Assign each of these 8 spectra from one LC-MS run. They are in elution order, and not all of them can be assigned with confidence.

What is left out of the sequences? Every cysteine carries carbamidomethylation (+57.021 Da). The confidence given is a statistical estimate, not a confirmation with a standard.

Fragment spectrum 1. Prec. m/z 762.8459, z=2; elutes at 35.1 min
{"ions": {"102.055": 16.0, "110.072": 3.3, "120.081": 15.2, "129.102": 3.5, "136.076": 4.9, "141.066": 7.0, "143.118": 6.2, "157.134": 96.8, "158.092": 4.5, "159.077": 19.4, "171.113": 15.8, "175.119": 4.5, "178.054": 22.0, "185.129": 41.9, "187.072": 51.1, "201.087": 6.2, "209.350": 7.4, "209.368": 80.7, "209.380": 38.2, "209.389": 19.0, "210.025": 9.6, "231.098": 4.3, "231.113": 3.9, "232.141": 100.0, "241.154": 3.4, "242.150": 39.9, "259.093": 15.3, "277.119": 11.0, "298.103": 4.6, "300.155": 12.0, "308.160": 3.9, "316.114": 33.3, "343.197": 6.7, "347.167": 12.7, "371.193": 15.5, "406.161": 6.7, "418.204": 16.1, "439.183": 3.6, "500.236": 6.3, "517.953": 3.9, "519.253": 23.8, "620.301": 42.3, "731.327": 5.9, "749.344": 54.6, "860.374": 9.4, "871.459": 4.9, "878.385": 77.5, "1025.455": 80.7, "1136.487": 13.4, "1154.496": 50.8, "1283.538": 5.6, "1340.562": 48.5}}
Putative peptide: ALGEEFEETTADGR, probability 0.99
PTMs: none
Molecular formula: C63H97N17O27
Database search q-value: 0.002
Identified fragments:
  175.119 y1
  232.141 y2
  347.167 y3
  418.204 y4
  519.253 y5
  620.301 y6
  749.344 y7
  878.385 y8
  1025.455 y9
  1154.496 y10
  1283.538 y11
  1340.562 y12
  185.129 b2
  242.150 b3
  371.193 b4
  500.236 b5
  158.092 y1-17
  731.327 y7-18
  860.374 y8-18
  1136.487 y10-18
  157.134 a2
  343.197 a4
  143.118 int. LG-28
  159.077 int. GE-28
  171.113 int. LG
  187.072 int. GE
  231.098 int. ET
  259.093 int. EE
  277.119 int. EF
  298.103 int. GEE-18
  300.155 int. LGE
  316.114 int. GEE
  406.161 int. EEF
  102.055 E immonium
  120.081 F immonium

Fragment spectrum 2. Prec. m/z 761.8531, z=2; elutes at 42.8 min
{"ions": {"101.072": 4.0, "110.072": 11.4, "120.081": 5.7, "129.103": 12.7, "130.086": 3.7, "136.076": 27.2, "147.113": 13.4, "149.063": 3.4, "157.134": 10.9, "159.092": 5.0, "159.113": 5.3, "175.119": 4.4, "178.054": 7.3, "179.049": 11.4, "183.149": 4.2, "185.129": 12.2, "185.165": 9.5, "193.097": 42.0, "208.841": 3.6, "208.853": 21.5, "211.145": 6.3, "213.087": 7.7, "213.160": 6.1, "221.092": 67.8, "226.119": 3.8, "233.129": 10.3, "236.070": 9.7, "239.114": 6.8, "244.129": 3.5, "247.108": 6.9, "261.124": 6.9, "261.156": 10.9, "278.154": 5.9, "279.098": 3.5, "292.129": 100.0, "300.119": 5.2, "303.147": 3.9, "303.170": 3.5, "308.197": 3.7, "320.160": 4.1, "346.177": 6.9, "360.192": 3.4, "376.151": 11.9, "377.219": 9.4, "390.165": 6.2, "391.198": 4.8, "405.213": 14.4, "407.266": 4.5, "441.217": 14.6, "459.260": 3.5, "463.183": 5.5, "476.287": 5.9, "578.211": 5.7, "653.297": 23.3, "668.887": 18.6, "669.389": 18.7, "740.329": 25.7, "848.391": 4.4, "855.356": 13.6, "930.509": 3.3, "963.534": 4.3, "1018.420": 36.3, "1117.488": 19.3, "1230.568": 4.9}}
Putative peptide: GYALVYDSPDYMK isolated at M+1, probability 0.99
PTMs: none
Molecular formula: C70H100N14O22S
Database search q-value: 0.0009
Identified fragments:
  147.113 y1
  278.154 y2
  441.217 y3
  653.297 y5
  740.329 y6
  855.356 y7
  1018.420 y8
  1117.488 y9
  1230.568 y10
  221.092 b2
  292.129 b3
  405.213 b4
  129.103 y1-18
  130.086 y1-17
  261.124 y2-17
  193.097 a2
  377.219 a4
  157.134 int. AL-28
  185.129 int. AL
  185.165 int. LV-28
  213.087 int. PD
  213.160 int. LV
  279.098 int. YD
  300.119 int. DSP
  376.151 int. PDY
  463.183 int. YDSP
  136.076 Y immonium

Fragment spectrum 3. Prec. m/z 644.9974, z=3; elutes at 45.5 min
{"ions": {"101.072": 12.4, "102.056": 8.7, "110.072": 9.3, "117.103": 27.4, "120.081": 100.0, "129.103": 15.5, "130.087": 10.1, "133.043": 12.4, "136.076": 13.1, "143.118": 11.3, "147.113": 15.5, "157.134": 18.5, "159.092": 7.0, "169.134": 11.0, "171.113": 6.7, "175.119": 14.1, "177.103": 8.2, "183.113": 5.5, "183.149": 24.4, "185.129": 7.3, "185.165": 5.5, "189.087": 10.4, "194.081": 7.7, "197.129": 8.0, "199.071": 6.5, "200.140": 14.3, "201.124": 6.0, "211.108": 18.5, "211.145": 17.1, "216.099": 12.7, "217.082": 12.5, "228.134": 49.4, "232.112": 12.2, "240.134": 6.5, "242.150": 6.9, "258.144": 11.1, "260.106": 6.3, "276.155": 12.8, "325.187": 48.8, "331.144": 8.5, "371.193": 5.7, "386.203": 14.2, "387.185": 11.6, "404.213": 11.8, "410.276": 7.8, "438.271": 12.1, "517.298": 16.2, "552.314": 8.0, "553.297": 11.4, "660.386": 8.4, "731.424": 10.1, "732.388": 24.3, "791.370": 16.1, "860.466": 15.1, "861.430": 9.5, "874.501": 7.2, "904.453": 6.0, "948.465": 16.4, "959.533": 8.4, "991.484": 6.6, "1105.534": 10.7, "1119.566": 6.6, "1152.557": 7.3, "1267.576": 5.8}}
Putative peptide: VQPLNIDGFSESQLQEK isolated at M+1, probability 0.99
PTMs: none
Molecular formula: C84H134N22O30
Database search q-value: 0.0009
Identified fragments:
  147.113 y1
  276.155 y2
  404.213 y3
  517.298 y4
  732.388 y6
  861.430 y7
  948.465 y8
  1152.557 y10
  1267.576 y11
  228.134 b2
  325.187 b3
  438.271 b4
  552.314 b5
  129.103 y1-18
  130.087 y1-17
  258.144 y2-18
  386.203 y3-18
  387.185 y3-17
  211.108 b2-17
  200.140 a2
  410.276 a4
  183.149 int. PL-28
  189.087 int. SE-28
  199.071 int. SE-18
  211.145 int. PL
  216.099 int. SQ
  217.082 int. SE
  242.150 int. QL
  371.193 int. LQE
  553.297 int. PLNID
  101.072 Q immonium
  102.056 E immonium
  120.081 F immonium

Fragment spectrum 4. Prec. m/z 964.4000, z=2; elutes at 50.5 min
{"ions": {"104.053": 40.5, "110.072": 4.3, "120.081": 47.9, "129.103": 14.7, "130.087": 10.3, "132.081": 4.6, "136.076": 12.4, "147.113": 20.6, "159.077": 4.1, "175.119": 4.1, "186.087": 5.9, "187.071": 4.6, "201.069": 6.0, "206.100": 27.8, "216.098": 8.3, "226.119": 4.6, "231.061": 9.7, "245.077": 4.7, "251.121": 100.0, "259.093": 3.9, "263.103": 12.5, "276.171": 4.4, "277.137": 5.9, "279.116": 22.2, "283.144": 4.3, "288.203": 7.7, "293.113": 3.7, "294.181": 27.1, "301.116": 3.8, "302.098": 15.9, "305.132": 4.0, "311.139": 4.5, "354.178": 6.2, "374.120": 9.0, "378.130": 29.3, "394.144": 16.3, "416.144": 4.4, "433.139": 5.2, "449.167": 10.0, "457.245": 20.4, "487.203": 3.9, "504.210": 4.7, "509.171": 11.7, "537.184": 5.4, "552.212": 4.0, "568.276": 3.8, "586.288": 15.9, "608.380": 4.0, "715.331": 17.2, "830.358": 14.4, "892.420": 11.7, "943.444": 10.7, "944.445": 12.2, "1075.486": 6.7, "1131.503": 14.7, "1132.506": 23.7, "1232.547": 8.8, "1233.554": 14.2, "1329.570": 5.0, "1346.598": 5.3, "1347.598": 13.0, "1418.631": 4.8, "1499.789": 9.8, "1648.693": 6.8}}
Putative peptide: MFDDAN(deam)TGMLDEEYFK isolated at M+1, probability 0.80; else MFDDANTGMLDEEYFK isolated at M+2, probability 0.10
Either deamidation, or the instrument picked a heavier isotope.
Identified fragments for the leading candidate:
  147.113 y1
  294.181 y2
  457.245 y3
  586.288 y4
  715.331 y5
  830.358 y6
  943.444 y7
  1131.503 y9
  1232.547 y10
  279.116 b2
  394.144 b3
  509.171 b4
  129.103 y1-18
  130.087 y1-17
  276.171 y2-18
  568.276 y4-18
  1329.570 y11-18
  251.121 a2
  159.077 int. TG
  187.071 int. DA
  231.061 int. DD
  245.077 int. DE
  259.093 int. EE
  263.103 int. FD
  283.144 int. YF-28
  293.113 int. EY
  302.098 int. DDA
  311.139 int. YF
  374.120 int. DEE
  378.130 int. FDD
  449.167 int. FDDA
  487.203 int. LDEE
  537.184 int. DEEY
  104.053 M immonium
  120.081 F immonium
  136.076 Y immonium
  944.445 y7 isotope
  1132.506 y9 isotope
  1233.554 y10 isotope

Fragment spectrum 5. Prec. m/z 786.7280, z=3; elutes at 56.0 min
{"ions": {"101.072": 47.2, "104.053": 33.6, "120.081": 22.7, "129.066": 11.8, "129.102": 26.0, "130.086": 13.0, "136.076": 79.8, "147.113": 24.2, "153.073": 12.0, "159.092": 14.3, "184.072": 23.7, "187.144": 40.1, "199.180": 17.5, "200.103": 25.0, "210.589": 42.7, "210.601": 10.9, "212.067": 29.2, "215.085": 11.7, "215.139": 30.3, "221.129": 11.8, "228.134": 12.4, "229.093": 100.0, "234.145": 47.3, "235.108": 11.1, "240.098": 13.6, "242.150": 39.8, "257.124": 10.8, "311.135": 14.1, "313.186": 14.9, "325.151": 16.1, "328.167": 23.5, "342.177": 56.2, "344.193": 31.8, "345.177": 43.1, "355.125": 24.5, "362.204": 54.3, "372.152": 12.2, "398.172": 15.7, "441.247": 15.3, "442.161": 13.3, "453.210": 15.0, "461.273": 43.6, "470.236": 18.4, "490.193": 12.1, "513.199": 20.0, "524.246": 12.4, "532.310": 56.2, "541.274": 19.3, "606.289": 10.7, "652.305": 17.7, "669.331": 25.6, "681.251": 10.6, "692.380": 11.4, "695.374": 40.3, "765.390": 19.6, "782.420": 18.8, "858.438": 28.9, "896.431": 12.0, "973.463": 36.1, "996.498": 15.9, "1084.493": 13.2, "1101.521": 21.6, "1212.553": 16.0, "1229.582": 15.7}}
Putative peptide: NNLQAQLMTLQQDYYAVQSK isolated at M+2, probability 0.99
PTMs: none
Molecular formula: C102H162N28O34S
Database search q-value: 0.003
Identified fragments:
  147.113 y1
  234.145 y2
  362.204 y3
  461.273 y4
  532.310 y5
  695.374 y6
  858.438 y7
  973.463 y8
  1101.521 y9
  1229.582 y10
  229.093 b2
  342.177 b3
  470.236 b4
  541.274 b5
  669.331 b6
  782.420 b7
  129.102 y1-18
  130.086 y1-17
  344.193 y3-18
  345.177 y3-17
  1084.493 y9-17
  1212.553 y10-17
  606.289 y10-18^2+
  212.067 b2-17
  325.151 b3-17
  453.210 b4-17
  524.246 b5-17
  652.305 b6-17
  765.390 b7-17
  896.431 b8-17
  996.498 b9-18
  187.144 int. TL-28
  200.103 int. QA
  215.139 int. TL
  228.134 int. NL
  235.108 int. YA
  242.150 int. LQ
  257.124 int. QQ
  313.186 int. LQA
  372.152 int. QQD
  398.172 int. YYA
  441.247 int. LQAQ
  442.161 int. DYY
  513.199 int. DYYA
  101.072 Q immonium
  104.053 M immonium
  136.076 Y immonium

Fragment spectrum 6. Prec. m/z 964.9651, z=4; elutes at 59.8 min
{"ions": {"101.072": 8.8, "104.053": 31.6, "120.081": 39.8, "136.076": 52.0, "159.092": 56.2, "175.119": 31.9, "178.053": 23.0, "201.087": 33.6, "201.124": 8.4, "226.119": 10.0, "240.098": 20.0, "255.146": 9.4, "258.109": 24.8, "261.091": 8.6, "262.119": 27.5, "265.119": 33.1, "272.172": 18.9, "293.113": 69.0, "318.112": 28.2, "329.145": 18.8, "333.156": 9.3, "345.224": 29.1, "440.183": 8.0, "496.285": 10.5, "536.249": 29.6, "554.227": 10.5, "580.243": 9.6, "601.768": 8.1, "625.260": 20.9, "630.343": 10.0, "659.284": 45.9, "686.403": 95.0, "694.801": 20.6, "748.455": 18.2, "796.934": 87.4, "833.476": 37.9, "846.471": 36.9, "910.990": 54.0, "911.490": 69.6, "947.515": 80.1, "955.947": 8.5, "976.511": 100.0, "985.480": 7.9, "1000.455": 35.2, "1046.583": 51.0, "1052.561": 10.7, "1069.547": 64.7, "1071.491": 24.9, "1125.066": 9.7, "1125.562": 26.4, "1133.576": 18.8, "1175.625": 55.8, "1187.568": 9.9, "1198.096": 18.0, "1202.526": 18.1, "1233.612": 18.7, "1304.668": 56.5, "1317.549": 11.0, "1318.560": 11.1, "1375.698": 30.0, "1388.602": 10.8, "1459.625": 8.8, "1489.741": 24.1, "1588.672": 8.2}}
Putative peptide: RPLENCTEAMDAAEQWMEVPQLIRPEEMINPR isolated at M+3, probability 0.98
PTMs: only the fixed ones
Molecular formula: C163H261N47O53S4
Identified fragments:
  175.119 y1
  272.172 y2
  630.343 y5
  985.480 y8
  796.934 y13^2+
  846.471 y14^2+
  910.990 y15^2+
  976.511 y16^2+
  1069.547 y17^2+
  1133.576 y18^2+
  1198.096 y19^2+
  1233.612 y20^2+
  496.285 b4
  1000.455 b8
  1071.491 b9
  536.249 b9^2+
  1202.526 b10
  601.768 b10^2+
  1317.549 b11
  659.284 b11^2+
  1388.602 b12
  694.801 b12^2+
  1459.625 b13
  1588.672 b14
  255.146 y2-17
  1125.066 y18-17^2+
  201.087 int. EA
  226.119 int. PQ
  240.098 int. EQ-18
  258.109 int. EQ
  261.091 int. ME
  318.112 int. AMD
  329.145 int. AEQ
  101.072 Q immonium
  104.053 M immonium
  159.092 W immonium
  911.490 y15^2+ isotope
  1125.562 y18-17^2+ isotope
  1318.560 b11 isotope

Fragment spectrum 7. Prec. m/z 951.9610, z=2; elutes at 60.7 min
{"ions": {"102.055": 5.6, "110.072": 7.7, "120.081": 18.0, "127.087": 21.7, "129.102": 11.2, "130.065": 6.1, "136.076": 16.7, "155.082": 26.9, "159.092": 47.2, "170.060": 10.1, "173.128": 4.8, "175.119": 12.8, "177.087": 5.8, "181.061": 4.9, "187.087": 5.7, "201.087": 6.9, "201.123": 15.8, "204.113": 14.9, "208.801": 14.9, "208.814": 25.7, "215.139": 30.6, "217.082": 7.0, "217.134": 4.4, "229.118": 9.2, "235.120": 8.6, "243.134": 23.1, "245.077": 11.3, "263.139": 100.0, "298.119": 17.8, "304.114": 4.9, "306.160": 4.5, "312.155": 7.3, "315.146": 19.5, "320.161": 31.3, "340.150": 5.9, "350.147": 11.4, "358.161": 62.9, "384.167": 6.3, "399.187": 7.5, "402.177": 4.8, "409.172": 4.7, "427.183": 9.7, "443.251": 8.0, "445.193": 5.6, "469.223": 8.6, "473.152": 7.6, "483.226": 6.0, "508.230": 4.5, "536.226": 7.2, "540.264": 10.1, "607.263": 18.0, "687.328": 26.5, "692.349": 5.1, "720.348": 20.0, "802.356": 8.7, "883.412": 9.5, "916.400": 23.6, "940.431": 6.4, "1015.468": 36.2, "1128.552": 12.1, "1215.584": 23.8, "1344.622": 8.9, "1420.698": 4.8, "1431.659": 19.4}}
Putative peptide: LEDLSESIVNDFAYMR isolated at M+1, probability 0.90
PTMs: none
Molecular formula: C83H128N20O29S
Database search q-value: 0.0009
Identified fragments:
  175.119 y1
  306.160 y2
  469.223 y3
  540.264 y4
  802.356 y6
  916.400 y7
  1015.468 y8
  1128.552 y9
  1344.622 y11
  1431.659 y12
  243.134 b2
  358.161 b3
  1215.584 b11
  340.150 b3-18
  215.139 a2
  304.114 int. SES
  445.193 int. EDLS
  102.055 E immonium
  120.081 F immonium
  136.076 Y immonium

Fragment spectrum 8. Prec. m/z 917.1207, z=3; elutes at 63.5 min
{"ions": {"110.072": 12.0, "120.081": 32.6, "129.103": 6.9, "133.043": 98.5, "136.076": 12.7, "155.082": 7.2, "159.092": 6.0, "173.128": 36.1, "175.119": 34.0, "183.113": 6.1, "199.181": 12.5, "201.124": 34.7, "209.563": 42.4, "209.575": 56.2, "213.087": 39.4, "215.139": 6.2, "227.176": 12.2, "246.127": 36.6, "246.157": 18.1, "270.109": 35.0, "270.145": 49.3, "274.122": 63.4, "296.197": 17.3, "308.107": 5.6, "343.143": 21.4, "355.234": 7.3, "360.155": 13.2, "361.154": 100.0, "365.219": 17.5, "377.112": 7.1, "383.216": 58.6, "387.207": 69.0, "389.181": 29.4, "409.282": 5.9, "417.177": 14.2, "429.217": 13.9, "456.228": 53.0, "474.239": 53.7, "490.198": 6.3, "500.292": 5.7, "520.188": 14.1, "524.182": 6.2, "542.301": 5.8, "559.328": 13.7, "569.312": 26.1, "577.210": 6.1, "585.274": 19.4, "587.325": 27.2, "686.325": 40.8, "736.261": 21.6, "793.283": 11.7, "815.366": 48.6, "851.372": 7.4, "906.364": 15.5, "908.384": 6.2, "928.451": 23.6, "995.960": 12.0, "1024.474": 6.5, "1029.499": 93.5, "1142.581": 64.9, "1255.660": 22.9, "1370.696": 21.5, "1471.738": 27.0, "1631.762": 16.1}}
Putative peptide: SLCLLLGPDFCTDIITLETSDHAR isolated at M+2, probability 0.99
PTMs: only the fixed ones
Molecular formula: C118H191N31O40S2
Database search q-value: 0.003
Identified fragments:
  175.119 y1
  246.157 y2
  383.216 y3
  585.274 y5
  686.325 y6
  815.366 y7
  928.451 y8
  1029.499 y9
  1142.581 y10
  1255.660 y11
  1370.696 y12
  1471.738 y13
  1631.762 y14
  995.960 y17^2+
  1024.474 y18^2+
  201.124 b2
  361.154 b3
  474.239 b4
  587.325 b5
  183.113 b2-18
  343.143 b3-18
  456.228 b4-18
  569.312 b5-18
  173.128 a2
  559.328 a5
  155.082 int. GP
  199.181 int. LL-28
  213.087 int. PD
  215.139 int. IT
  227.176 int. LL
  246.127 int. LC-28
  270.109 int. GPD
  274.122 int. LC
  308.107 int. FC
  360.155 int. PDF
  377.112 int. CTD
  387.207 int. LCL
  417.177 int. GPDF
  490.198 int. CTDI
  500.292 int. LCLL
  520.188 int. PDFC
  524.182 int. DFCT
  736.261 int. PDFCTD
  110.072 H immonium
  120.081 F immonium
  133.043 C(cam) immonium

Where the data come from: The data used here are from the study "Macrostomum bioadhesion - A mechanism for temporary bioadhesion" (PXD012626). Species sampled: Macrostomum lignano. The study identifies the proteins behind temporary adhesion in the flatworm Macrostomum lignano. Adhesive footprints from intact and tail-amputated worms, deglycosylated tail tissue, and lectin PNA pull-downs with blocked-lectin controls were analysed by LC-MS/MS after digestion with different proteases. The digest was prepared with trypsin. Measured on Q Exactive (HCD).